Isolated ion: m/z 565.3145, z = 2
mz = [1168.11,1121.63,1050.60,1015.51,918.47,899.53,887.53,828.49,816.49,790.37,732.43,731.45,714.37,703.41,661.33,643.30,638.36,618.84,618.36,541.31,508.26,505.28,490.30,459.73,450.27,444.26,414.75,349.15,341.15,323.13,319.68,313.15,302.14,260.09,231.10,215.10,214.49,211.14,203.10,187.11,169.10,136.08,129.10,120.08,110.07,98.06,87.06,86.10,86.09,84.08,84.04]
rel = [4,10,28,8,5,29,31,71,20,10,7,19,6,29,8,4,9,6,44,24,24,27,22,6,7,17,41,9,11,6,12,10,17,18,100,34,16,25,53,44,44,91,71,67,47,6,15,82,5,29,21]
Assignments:
y4+: 505.28
y5+: 618.36
y6+: 731.45
y7+: 828.49
y7++: 414.75
y8+: 899.53
y8++: 450.27
b2+: 231.10
b3+: 302.14
a2+: 203.10
Imm-E-H2O: 84.04
Imm-L/I: 86.10
First choice: TEAPLLTQTR (0.99)
PTMs: none
Theoretical neutral mass: 1128.6139 Da
Share of listed intensity explained: 38%
Cleavages seen: 5 of 9
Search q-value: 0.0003
Observed mass: 1128.614 Da
Order not shown by the fragments: T1-E2, T7-R10

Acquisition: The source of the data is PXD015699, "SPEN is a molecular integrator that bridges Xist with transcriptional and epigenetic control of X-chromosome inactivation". Species of origin: Mus musculus. Sample details: material: nuclear extract; extract: GFP-trap immunoprecipitate. Digestion: trypsin. Instrument and fragmentation method: Q Exactive HF-X, HCD.